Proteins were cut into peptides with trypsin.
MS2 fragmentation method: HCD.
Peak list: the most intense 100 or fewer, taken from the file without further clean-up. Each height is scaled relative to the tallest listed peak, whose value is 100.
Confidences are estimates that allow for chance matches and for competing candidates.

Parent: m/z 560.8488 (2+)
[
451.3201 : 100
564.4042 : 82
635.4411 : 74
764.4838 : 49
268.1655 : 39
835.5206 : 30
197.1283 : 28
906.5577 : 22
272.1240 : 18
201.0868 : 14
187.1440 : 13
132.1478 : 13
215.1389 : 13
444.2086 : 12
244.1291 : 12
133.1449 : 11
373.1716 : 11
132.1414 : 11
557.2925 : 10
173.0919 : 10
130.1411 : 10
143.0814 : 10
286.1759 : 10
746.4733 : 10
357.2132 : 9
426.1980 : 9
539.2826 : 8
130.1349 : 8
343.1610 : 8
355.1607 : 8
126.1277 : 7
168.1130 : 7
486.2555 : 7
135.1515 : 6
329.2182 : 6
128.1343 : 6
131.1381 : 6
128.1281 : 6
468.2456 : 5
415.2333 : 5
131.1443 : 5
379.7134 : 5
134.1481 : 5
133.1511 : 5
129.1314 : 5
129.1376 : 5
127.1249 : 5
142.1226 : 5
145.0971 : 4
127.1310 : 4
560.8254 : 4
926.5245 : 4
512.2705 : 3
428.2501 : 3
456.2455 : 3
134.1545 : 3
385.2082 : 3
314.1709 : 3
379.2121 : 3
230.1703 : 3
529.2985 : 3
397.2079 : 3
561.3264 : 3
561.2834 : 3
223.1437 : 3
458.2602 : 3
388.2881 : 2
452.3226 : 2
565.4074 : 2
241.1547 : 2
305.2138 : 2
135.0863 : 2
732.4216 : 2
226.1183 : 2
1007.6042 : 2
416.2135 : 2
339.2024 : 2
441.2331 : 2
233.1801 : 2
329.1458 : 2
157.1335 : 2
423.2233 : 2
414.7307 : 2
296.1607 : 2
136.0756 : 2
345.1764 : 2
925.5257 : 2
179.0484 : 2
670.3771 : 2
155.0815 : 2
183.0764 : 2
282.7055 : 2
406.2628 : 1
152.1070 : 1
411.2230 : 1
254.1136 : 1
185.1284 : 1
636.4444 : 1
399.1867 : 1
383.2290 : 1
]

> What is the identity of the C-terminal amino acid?
Lysine (K).

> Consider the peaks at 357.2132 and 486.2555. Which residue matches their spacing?
Taking the difference yields 129.0423, in agreement with glutamate (E), residue mass 129.0426.

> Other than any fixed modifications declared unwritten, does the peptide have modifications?
Affirmative: a TMTpro tag on K8.

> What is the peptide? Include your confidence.
ITAAEALK[TMTpro] (almost certain)

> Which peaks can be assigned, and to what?
y1	451.3201
y2	564.4042
y3	635.4411
y4	764.4838
y5	835.5206
y6	906.5577
y7	1007.6042
b2	215.1389
b3	286.1759
b4	357.2132
b5	486.2555
b6	557.2925
b7	670.3771
y4-H2O	746.4733
b2-H2O	197.1283
b3-H2O	268.1655
b4-H2O	339.2024
b5-H2O	468.2456
b6-H2O	539.2826
a2	187.1440
a4	329.2182
a5	458.2602
a6	529.2985
internal AA	143.0814
internal TA-CO	145.0971
internal TA-H2O	155.0815
internal AL-CO	157.1335
internal TA	173.0919
internal AE-H2O	183.0764
internal AL	185.1284
internal AE	201.0868
internal TAA-H2O	226.1183
internal TAA	244.1291
internal AAE-H2O	254.1136
internal AAE	272.1240
internal EAL-H2O	296.1607
internal EAL	314.1709
internal AAEA	343.1610
internal TAAE	373.1716
internal AEAL	385.2082
tag ion	305.2138
tag reporter	126.1277
tag reporter	127.1249
tag reporter	127.1310
tag reporter	128.1281
tag reporter	128.1343
tag reporter	129.1314
tag reporter	129.1376
tag reporter	130.1349
tag reporter	130.1411
tag reporter	131.1381
tag reporter	131.1443
tag reporter	132.1414
tag reporter	132.1478
tag reporter	133.1449
tag reporter	133.1511
tag reporter	134.1481
tag reporter	134.1545
tag reporter	135.1515
y1 iso1	452.3226
y2 iso1	565.4074
y3 iso1	636.4444

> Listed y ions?
y1, y2, y3, y4, y5, y6 and y7.

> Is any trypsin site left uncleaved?
Missed cleavages: none.